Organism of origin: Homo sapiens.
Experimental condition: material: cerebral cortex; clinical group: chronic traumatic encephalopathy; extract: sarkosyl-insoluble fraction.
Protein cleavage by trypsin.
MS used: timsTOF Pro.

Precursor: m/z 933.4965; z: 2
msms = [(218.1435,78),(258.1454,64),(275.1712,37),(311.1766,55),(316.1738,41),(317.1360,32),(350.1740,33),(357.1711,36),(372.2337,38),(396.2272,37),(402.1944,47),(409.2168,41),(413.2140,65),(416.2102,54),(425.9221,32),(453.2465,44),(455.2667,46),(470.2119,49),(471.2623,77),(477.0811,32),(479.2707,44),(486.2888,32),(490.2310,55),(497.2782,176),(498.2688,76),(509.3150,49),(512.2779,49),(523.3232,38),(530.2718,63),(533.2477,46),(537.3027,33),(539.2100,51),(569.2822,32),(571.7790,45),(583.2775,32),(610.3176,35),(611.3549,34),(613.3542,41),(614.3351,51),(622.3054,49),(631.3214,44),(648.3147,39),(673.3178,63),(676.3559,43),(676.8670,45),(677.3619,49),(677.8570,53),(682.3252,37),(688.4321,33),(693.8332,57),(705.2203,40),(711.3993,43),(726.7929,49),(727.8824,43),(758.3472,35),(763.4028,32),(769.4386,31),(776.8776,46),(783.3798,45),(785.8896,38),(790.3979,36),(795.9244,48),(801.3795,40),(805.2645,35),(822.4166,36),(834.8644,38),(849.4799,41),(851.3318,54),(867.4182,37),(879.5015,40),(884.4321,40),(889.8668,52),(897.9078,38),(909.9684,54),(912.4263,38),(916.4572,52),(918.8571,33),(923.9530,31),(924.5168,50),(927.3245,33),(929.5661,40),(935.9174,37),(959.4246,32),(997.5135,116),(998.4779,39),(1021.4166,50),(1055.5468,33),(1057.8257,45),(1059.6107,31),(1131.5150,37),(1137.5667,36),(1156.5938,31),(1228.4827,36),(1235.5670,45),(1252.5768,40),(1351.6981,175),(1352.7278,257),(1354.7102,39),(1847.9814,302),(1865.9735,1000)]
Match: VGTVGTPVGTITLSC[Propionamide]AYR
Assignment confidence: 0.90
Molecular formula: C81H136N22O26S; Calculated monoisotopic mass: 1864.9717 Da; Matched intensity: 32%; Cleavages seen: 7 of 17; Protein match: Autophagy-related protein 13 (ATG13, O75143); Species: Homo sapiens; Precursor neutral mass: 1864.978 Da; Residues the ladder does not order: V1-T3, V4-T6, P7-V8, G9-T10, L13-C15, A16-R18
Identified fragments:
  258.15 b3
  396.23 b5-H2O
  409.22 y3
  497.28 b6-H2O
  569.28 y10-H2O^2
  676.36 y12^2
  711.40 b8
  783.38 y6
  795.92 y15-H2O^2
  867.42 y7-NH3
  884.43 y7
  997.51 y8
  1137.57 y10-H2O
  1351.70 y12
  1865.97 prec